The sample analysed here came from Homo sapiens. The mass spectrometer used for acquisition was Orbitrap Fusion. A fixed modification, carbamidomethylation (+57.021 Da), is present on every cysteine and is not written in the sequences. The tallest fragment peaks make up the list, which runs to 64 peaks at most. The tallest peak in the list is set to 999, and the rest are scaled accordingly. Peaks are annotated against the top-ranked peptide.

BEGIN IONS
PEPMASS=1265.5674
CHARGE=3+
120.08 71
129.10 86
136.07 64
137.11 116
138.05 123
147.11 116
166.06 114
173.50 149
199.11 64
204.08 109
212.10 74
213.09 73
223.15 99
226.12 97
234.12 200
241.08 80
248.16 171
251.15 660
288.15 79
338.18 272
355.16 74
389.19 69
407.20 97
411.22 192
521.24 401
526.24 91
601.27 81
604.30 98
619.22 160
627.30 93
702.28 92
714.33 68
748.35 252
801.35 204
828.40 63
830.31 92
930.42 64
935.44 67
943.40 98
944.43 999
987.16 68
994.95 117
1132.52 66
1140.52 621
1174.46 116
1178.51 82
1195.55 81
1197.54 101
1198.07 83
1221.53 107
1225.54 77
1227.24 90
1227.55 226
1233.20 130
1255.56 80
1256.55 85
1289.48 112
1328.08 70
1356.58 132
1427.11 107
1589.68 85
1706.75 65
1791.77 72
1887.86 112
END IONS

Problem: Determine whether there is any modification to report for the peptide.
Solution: Yes. The peptide carries the following: phosphorylation on S4.

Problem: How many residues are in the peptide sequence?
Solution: Its length is 33 residues.

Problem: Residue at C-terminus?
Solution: Lysine, i.e. K.

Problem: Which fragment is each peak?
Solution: 944.43 y17 2+ | 251.15 b2 | 1140.52 y10 | 521.24 b5-H3PO4 | 338.18 b3 | 801.35 y7 | 411.22 y3 | 248.16 y2 | 619.22 b5 | 1356.58 y12 | 994.95 y18 2+ | 1174.46 b10 | 147.11 y1 | 1887.86 y17 | 1289.48 b11 | 223.15 a2 | 943.40 b8 | 407.20 b4-H3PO4 | 627.30 y5 | 830.31 b7 | 526.24 y4 | 129.10 y1-H2O | 1256.55 y11 M+1 | 1255.56 y11 | 212.10 internal NP | 213.09 internal DP | 120.08 immonium F | 1328.08 b23 2+ | 714.33 y6 | 935.44 y17-H2O 2+ | 1132.52 y20 2+ | 136.07 immonium Y | 199.11 internal TP

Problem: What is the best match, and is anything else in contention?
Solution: LHSS[Phospho]NPNLCADIEFQTPPSHLTDPLESSTDYTK - high, 90% or LHS[Phospho]SNPNLCADIEFQTPPSHLTDPLESSTDYTK - very low, 10%
The fragments leave the site open.